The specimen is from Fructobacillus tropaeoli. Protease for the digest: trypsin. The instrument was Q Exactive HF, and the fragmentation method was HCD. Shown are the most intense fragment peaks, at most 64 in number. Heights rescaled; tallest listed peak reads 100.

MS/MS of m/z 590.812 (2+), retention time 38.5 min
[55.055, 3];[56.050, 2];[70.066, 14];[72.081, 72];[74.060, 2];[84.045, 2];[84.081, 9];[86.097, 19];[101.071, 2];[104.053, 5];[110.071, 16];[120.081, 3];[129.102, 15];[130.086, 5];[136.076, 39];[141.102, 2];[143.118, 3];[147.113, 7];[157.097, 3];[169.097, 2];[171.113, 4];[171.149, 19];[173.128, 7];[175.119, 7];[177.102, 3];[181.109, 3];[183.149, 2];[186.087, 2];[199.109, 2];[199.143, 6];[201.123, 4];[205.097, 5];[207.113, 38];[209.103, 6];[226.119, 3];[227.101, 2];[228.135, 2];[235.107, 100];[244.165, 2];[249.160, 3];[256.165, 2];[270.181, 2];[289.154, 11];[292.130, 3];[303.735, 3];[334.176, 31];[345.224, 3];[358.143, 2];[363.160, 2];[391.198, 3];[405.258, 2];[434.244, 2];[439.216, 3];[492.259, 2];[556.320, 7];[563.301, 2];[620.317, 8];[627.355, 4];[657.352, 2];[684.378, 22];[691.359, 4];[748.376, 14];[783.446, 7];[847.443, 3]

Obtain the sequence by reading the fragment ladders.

A precursor at m/z 590.812 with charge 2+ means a neutral mass of 1179.609 Da.

y fragments, read from the C-terminus, starting with one water and one proton (19.018):
y1 175.119: +156.101 = R
y3 345.224: +170.105 = a mass that would fit A + V, or G + L/I
y4 492.259: +147.035 = M(+15.99)
y5 563.301: +71.042 = A
y6 620.317: +57.016 = G
y7 691.359: +71.042 = A
y8 748.376: +57.017 = G
y9 847.443: +99.067 = V
From the last y ion to the whole peptide (MH+): 333.17 = residues not identified by this step

b-ion ladder, read starting at the N-terminus, from a single proton (1.007):
b2 235.107: +234.100 = a mass that would fit A + Y, or F + S, or H + P
b3 334.176: +99.069 = V

That gives [gap 234.100]VVGAGAM[Oxidation][gap 170.105]R; these steps do not settle the rest.

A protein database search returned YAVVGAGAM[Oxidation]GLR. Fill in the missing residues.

234.100 Da is YA, whose residues add up to 234.100.
170.105 Da is GL, whose residues add up to 170.106.
Peptide mass: 1179.607 Da (calculated).

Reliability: confident, 99%
Peak labels:
ion	m/z
y1+	175.119
y3+	345.224
y4+	492.259
y5+	563.301
y6+	620.317
y7+	691.359
y8+	748.376
y9+	847.443
b2+	235.107
b3+	334.176
y6-CH4SO+	556.320
y7-CH4SO+	627.355
y8-CH4SO+	684.378
y9-CH4SO+	783.446
a2+	207.113
internal VG-CO	129.102
internal AV-CO	143.118
internal VG	157.097
internal AV	171.113
internal VV-CO	171.149
internal GAG	186.087
internal VV	199.143
internal VGA	228.135
internal VVG	256.165
internal AVV	270.181
V immonium	72.081
L/I immonium	86.097
M immonium	104.053
Y immonium	136.076